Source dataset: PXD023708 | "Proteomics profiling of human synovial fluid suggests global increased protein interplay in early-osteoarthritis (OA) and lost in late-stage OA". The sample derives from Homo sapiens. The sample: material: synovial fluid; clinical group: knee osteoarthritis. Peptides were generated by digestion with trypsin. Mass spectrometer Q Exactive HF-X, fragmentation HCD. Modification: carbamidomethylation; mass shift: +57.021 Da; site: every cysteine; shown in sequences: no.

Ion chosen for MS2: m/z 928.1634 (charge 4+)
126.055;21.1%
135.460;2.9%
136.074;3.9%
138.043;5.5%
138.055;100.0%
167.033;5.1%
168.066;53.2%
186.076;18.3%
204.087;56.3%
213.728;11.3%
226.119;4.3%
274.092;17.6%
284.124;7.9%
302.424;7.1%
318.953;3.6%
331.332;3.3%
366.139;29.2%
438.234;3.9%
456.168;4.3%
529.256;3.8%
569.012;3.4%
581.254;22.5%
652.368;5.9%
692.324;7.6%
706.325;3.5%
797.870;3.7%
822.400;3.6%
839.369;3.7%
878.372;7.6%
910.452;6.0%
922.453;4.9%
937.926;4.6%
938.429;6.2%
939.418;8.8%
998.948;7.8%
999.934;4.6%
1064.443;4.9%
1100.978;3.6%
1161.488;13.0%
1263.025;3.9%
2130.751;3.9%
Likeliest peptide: ADDKVYPGEQYTYM[+15.9949]LLATEEQSPGEGDGNCVTR (confidence 60%)
Peak identities:
126.055;21.1% "?"
135.460;2.9% "?"
136.074;3.9% "imm. Y"
138.043;5.5% "?"
138.055;100.0% "?"
167.033;5.1% "?"
168.066;53.2% "?"
186.076;18.3% "?"
204.087;56.3% "?"
213.728;11.3% "?"
226.119;4.3% "?"
274.092;17.6% "?"
284.124;7.9% "?"
302.424;7.1% "?"
318.953;3.6% "?"
331.332;3.3% "?"
366.139;29.2% "?"
438.234;3.9% "?"
456.168;4.3% "?"
529.256;3.8% "b5"
569.012;3.4% "?"
581.254;22.5% "y11^2+"
652.368;5.9% "?"
692.324;7.6% "b6"
706.325;3.5% "y6"
797.870;3.7% "?"
822.400;3.6% "?"
839.369;3.7% "b14^2+"
878.372;7.6% "y8"
910.452;6.0% "?"
922.453;4.9% "?"
937.926;4.6% "?"
938.429;6.2% "?"
939.418;8.8% "?"
998.948;7.8% "?"
999.934;4.6% "?"
1064.443;4.9% "y10"
1100.978;3.6% "?"
1161.488;13.0% "y11"
1263.025;3.9% "?"
2130.751;3.9% "?"